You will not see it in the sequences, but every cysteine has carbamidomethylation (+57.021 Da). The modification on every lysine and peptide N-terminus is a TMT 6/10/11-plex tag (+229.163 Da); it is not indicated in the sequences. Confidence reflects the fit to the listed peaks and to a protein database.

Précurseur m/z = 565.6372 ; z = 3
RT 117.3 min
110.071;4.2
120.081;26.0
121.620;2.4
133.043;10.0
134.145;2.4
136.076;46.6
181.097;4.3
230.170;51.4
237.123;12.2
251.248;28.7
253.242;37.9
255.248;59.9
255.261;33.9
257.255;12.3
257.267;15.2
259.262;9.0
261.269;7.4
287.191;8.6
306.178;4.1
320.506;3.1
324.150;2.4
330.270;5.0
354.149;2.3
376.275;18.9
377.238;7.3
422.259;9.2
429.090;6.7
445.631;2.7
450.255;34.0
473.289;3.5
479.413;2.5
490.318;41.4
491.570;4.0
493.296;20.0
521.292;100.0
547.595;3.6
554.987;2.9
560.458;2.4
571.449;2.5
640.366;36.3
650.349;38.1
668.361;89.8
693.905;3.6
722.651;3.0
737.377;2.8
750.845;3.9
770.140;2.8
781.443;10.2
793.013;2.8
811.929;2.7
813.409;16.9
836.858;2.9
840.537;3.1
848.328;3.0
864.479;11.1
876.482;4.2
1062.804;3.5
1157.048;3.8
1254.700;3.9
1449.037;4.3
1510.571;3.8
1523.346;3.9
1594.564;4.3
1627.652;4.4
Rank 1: GYAFITYCNK [very strong]
Elemental formula: C73[13C]8H121N15[15N]2O20S
Calculated monoisotopic mass: 1693.8904 Da
Mass error: -0.3 ppm
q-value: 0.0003
Neutral mass: 1693.890 Da
Fragment ions:
ion	m/z
imm F	120.081
imm C(cam)	133.043
imm Y	136.076
tag ion	230.170
b1	287.191
y1	376.275
a2	422.259
b2	450.255
y2-NH3	473.289
y2	490.318
a3	493.296
b3	521.292
a4	640.366
y3	650.349
b4	668.361
b5	781.443
y4	813.409
b6-H2O	864.479

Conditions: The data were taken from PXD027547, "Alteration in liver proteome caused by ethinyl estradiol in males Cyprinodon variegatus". The sample material stems from Cyprinodon variegatus. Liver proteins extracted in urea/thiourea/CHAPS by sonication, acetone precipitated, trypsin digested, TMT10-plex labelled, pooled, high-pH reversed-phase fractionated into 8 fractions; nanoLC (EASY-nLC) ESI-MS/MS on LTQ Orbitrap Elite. The proteins underwent trypsin digestion. Instrument | LTQ Orbitrap Elite.